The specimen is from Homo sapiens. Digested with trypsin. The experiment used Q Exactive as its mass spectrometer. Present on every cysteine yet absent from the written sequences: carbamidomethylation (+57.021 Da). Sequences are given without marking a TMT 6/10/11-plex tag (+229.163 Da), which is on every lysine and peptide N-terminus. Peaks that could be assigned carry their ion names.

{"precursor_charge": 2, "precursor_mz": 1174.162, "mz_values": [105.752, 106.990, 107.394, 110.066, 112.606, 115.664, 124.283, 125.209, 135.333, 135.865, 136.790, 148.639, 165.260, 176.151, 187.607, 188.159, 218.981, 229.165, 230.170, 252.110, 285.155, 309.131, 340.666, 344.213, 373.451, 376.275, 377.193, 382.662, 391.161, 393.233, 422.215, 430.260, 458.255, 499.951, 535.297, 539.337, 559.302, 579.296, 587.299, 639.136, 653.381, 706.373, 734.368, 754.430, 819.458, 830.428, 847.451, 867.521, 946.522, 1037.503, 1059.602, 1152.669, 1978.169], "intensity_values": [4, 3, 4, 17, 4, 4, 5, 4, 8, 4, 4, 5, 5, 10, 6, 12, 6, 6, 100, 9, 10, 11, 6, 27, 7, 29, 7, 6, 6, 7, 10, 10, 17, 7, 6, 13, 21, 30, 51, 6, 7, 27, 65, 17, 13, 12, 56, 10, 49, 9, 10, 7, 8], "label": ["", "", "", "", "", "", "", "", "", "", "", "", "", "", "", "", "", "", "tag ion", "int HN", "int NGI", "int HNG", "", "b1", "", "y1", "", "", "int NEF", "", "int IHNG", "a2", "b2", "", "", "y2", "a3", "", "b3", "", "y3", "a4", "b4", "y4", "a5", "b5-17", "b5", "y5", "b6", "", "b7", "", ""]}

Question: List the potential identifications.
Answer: NNEFIVIHNGIITNYK (99%)

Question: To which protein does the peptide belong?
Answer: Glutamine--fructose-6-phosphate aminotransferase [isomerizing] 1 (GFPT1, Q06210), residues 115 to 130.

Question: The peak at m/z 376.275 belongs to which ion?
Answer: At m/z 376.275: y1, corresponding to the last residue (K), charge 1+.

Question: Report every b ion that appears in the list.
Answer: b1, b2, b3, b4, b5, b6 and b7.